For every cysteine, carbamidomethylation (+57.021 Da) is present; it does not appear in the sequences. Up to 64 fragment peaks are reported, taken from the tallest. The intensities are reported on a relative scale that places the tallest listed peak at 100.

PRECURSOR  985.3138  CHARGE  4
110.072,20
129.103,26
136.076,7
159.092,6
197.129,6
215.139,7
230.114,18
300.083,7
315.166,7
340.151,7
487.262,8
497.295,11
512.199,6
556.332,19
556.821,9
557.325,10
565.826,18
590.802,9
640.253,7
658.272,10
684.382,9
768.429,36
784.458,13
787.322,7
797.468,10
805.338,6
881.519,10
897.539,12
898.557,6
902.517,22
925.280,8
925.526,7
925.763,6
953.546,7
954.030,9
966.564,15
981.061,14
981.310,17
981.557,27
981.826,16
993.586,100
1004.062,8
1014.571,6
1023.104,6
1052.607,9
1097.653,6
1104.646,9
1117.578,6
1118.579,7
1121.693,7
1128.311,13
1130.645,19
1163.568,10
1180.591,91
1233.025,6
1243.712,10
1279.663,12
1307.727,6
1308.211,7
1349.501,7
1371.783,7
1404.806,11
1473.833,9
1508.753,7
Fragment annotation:
110.072	immonium H
136.076	immonium Y
197.129	int. PV
315.166	int. INS
497.295	y9++
565.826	y10++
684.382	y6+
784.458	b7+
797.468	y7+
897.539	b8+
902.517	y17++
966.564	y18++
981.061	p-NH3++++
981.310	p-NH3++++ isotope
981.557	y26+++
993.586	y9+
1004.062	b17++
1014.571	y27+++
1023.104	y19++
1097.653	b10+
1104.646	y20++
1128.311	b30+++
1130.645	y10+
1233.025	y33+++
1307.727	y23++
1371.783	y13+
1404.806	b25++
Ranked matches:
1. KINSILDIVTKVENYYLKGYIVGAIHPVIQPVGQR - confident
PTMs: none
Elemental formula: C183H297N47O49
Organism: Homo sapiens
Precursor neutral mass: 3937.226 Da
Order not shown by the fragments: K1-I2, N3-D7, K11-V12, E13-Y15, G19-V22, G23-I25, P27-V28, P31-R35

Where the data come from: organism=Homo sapiens. Peptides were fragmented with HCD.